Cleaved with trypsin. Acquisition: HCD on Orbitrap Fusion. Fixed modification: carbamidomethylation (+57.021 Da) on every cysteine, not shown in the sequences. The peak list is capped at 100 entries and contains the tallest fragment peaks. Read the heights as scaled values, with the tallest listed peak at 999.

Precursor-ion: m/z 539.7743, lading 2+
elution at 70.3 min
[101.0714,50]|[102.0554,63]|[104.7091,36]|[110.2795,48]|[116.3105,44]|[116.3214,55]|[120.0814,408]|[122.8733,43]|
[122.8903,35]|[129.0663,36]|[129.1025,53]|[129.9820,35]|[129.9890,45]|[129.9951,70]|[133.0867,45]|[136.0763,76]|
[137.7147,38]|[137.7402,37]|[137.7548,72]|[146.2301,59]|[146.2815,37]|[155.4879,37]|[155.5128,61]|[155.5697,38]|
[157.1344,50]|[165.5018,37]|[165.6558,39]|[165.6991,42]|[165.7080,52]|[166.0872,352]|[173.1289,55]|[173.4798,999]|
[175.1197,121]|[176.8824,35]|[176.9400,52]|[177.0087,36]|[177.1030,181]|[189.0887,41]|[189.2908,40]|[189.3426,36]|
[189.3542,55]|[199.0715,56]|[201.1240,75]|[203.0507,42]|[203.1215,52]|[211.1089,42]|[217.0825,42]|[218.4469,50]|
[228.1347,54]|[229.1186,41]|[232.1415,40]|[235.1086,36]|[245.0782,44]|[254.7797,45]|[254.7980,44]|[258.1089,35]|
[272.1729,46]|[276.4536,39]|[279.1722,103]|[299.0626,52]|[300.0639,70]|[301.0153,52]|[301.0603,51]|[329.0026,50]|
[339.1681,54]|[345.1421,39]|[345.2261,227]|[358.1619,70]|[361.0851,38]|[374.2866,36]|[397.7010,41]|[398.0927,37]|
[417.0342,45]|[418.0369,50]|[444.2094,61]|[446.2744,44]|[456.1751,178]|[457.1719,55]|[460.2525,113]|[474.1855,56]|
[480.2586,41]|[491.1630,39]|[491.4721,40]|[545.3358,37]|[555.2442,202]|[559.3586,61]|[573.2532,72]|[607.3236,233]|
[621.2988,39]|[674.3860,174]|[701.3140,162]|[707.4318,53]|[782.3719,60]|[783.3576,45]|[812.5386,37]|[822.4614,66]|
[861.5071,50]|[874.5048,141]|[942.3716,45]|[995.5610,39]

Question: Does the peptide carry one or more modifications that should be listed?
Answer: No reportable modification.

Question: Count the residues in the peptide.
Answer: 9 residues in total.

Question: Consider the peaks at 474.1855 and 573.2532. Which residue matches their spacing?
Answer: The gap equals 99.0677 and corresponds to valine (V), which has a residue mass of 99.0684.

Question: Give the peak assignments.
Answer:
y1: 166.0872
y2: 279.1722
b2: 217.0825
b4: 474.1855
b5: 573.2532
b6: 701.3140
b2-H2O: 199.0715
b4-H2O: 456.1751
b5-H2O: 555.2442
b7-H2O: 782.3719
b7-NH3: 783.3576
a1: 102.0554
a2: 189.0887
int SEQ: 345.1421
int SEQV: 444.2094
imm(Q): 101.0714
imm(F): 120.0814

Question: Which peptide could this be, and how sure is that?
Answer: ESEQVQVLF (high)

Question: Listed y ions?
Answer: y1 and y2.